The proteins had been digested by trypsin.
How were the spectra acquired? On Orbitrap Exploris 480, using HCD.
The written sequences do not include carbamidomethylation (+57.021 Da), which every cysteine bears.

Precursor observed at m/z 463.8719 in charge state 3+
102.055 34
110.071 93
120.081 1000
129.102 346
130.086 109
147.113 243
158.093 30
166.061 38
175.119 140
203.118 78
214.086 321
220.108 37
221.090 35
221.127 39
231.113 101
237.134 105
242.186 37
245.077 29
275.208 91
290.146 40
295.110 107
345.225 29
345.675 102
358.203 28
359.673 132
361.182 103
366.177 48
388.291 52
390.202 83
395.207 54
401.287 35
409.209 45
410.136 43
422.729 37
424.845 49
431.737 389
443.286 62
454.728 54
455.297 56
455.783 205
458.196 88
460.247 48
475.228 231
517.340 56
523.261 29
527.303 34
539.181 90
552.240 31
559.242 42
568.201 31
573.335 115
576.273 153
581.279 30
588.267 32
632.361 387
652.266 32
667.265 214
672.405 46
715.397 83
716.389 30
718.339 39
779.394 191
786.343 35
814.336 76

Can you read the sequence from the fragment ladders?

In neutral form, the 3+ precursor at m/z 463.8719 has a mass of 1388.594 Da.

y ions, from the C-terminus, starting at water plus a proton (19.018):
y1 175.119: +156.101 = R
y2 290.146: +115.027 = D
y3 361.182: +71.036 = A
y4 475.228: +114.046 = N
y5 576.273: +101.045 = T
Gap from the last y ion to MH+: 813.33 = residues left unassigned

b ions: N-terminus first, starting mass one proton (1.007):
b2 237.134: +236.127 = a gap, perhaps H + V
b3 366.177: +129.043 = E
b ion 552.240: +186.063 = a gap, perhaps W, or A + D, or E + G
b ion 667.265: +115.025 = D
b ion 814.336: +147.071 = F

From these steps alone: [gap 236.127]E[gap 186.063]DFTNADR.

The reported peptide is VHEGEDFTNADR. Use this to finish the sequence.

The gap of 236.127 is VH, calculated 236.127.
The gap of 186.063 is GE, calculated 186.064.
Calculated mass 1388.596 Da; observed 1388.594 Da.

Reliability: 99%
Fragment ions:
102.055  E immonium
110.071  H immonium
120.081  F immonium
158.093  y1-NH3
175.119  y1
237.134  b2
290.146  y2
361.182  y3
366.177  b3
458.196  b8(2+)
475.228  y4
552.240  b5
559.242  y5-NH3
576.273  y5
667.265  b6
786.343  a7
814.336  b7
Likely co-fragmented peptide: FM(+15.99)DEIKK (2+), giving y1 147.113, y2 275.208, b2 295.110, y3 388.291, b3 410.136, b4 539.181, y5 632.361, b5 652.266, y6 779.394